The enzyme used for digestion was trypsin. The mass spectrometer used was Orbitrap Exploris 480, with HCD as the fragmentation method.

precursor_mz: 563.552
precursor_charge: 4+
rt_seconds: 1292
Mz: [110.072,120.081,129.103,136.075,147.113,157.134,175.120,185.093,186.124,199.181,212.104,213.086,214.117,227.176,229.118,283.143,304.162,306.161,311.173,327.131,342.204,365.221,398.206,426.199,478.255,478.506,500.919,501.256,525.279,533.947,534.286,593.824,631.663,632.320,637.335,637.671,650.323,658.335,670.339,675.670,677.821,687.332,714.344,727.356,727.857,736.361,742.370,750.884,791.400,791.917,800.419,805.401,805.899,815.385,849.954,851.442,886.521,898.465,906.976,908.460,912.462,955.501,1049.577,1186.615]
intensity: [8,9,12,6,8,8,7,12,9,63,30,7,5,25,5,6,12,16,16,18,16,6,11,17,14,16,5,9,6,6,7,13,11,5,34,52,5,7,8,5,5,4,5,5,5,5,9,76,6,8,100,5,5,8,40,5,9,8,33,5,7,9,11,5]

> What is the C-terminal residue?
Lysine [K].

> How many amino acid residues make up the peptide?
It has 20 residues.

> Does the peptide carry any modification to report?
No reportable modification.

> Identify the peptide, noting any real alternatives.
ILDPNVVGQEHYEVARGVQK
Estimated confidence: 99%
Competing matches: none

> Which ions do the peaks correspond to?
147.113 [y1], 886.521 [y8], 1049.577 [y9], 593.824 [y10^2], 750.884 [y13^2], 500.919 [y13^3], 800.419 [y14^2], 533.947 [y14^3], 849.954 [y15^2], 906.976 [y16^2], 955.501 [y17^2], 637.335 [y17^3], 478.255 [y17^4], 227.176 [b2], 342.204 [b3], 129.103 [y1-H2O], 742.370 [y13-NH3^2], 898.465 [y16-NH3^2], 199.181 [a2], 185.093 [int DP-CO], 212.104 [int PN], 213.086 [int DP], 229.118 [int LD], 311.173 [int PNV], 327.131 [int DPN], 426.199 [int DPNV], 110.072 [immonium H], 136.075 [immonium Y], 478.506 [y17^4 isotope], 534.286 [y14^3 isotope], 637.671 [y17^3 isotope]